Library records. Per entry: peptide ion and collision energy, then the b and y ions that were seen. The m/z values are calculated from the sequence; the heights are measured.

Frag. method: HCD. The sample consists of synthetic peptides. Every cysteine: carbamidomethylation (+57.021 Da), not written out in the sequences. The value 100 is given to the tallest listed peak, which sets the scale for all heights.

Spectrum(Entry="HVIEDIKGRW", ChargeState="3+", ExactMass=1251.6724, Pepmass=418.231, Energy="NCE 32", ions=[(418.220,100.00,"y3"),(546.315,83.98,"y4"),(237.135,58.98,"b2"),(594.288,52.00,"b5"),(330.203,30.00,"y5++"),(273.661,18.01,"y4++"),(350.219,16.00,"b3"),(903.468,15.00,"y7"),(479.261,12.00,"b4"),(508.780,10.00,"y8++"),(774.426,9.00,"y6"),(659.399,8.00,"y5"),(452.238,6.00,"y7++"),(558.314,6.00,"y9++"),(205.097,3.00,"y1"),(387.716,3.00,"y6++"),(707.372,2.00,"b6"),(361.198,1.00,"y2"),(1016.552,1.00,"y8")])

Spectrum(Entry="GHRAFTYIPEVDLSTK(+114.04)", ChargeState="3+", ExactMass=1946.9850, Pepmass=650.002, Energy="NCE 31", ions=[(833.405,100.00,"b7"),(1002.510,74.02,"y8"),(946.489,64.01,"b8"),(417.206,58.01,"b7++"),(473.748,45.00,"b8++"),(261.156,31.01,"y1"),(362.203,28.00,"y2"),(501.759,26.00,"y8++"),(449.235,20.00,"y3"),(670.342,16.00,"b6"),(335.675,12.00,"b6++"),(562.320,9.00,"y4"),(677.346,9.00,"y5"),(776.415,9.00,"y6"),(569.294,4.00,"b5"),(905.457,4.00,"y7"),(522.275,3.00,"b9++"),(285.151,2.00,"b5++"),(351.189,2.00,"b3"),(693.844,2.00,"b12++"),(750.386,2.00,"b13++"),(1172.585,2.00,"b10"),(558.301,1.00,"y9++"),(586.796,1.00,"b10++"),(636.330,1.00,"b11++"),(1115.594,1.00,"y9")])

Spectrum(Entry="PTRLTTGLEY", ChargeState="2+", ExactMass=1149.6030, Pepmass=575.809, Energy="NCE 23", ions=[(485.272,100.00,"b9++"),(840.494,50.00,"b8"),(969.536,41.99,"b9"),(182.081,37.01,"y1"),(420.751,13.00,"b8++"),(311.124,12.00,"y2"),(727.410,11.00,"b7"),(569.341,6.00,"b5"),(670.388,6.00,"b6"),(364.208,3.00,"b7++"),(582.277,3.00,"y5"),(355.209,2.00,"b3"),(468.293,2.00,"b4"),(952.510,2.00,"y8"),(1053.557,2.00,"y9"),(199.108,1.00,"b2"),(424.208,1.00,"y3"),(481.229,1.00,"y4")])

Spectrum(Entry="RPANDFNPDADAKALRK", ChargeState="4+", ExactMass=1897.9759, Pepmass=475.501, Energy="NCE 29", ions=[(542.809,100.00,"y10++"),(554.268,72.02,"b5"),(599.831,27.00,"y11++"),(701.337,18.01,"b6"),(362.208,17.00,"y10+++"),(343.737,14.00,"y6++"),(436.769,11.00,"y8++"),(494.283,11.00,"y9++"),(439.241,9.00,"b4"),(487.335,9.00,"y4"),(277.638,7.00,"b5++"),(815.379,6.00,"b7"),(254.161,5.00,"b2"),(325.198,5.00,"b3"),(686.467,5.00,"y6"),(408.193,4.00,"b7++"),(416.298,3.00,"y3"),(615.430,3.00,"y5"),(801.494,3.00,"y7"),(872.531,3.00,"y8"),(987.558,3.00,"y9"),(147.113,2.00,"y1"),(351.172,2.00,"b6++"),(673.365,2.00,"y12++"),(303.214,1.00,"y2")])